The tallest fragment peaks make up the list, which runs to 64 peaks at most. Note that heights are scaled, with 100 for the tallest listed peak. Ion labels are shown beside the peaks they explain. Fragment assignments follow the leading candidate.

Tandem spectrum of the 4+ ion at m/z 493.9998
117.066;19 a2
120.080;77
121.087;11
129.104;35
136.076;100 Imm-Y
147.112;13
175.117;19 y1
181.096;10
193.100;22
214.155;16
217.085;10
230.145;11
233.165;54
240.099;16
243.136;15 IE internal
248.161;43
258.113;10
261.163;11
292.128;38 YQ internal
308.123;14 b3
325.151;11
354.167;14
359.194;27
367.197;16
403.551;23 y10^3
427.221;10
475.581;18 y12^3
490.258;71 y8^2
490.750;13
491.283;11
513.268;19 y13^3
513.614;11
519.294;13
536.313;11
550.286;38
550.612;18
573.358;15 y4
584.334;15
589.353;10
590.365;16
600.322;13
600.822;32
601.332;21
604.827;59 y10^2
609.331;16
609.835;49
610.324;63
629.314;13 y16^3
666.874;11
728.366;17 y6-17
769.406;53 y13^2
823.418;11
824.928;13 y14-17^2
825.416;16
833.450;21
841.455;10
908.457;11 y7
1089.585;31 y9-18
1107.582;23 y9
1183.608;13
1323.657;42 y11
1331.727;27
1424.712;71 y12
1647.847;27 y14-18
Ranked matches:
#1 SGYQLTDTKAYGDRIER (99%)
PTMs: none; Precursor error: +2.6 ppm; Matched intensity: 45%; Backbone bonds with an ion: 11 of 16; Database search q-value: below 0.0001; Measured neutral mass: 1971.970 Da; Order not fixed by the main ion series: G2-Y3, Y11-D13, R14-E16

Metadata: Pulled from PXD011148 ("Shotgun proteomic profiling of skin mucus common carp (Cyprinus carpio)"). The analysed material came from Cyprinus carpio. The sample: material: skin mucus; treatment: Ichthyophthirius multifiliis exposure by cohabitation; time: 9 days post-exposure; group: exposed 9 days. Digestion protease: trypsin. Data were collected on TripleTOF 5600.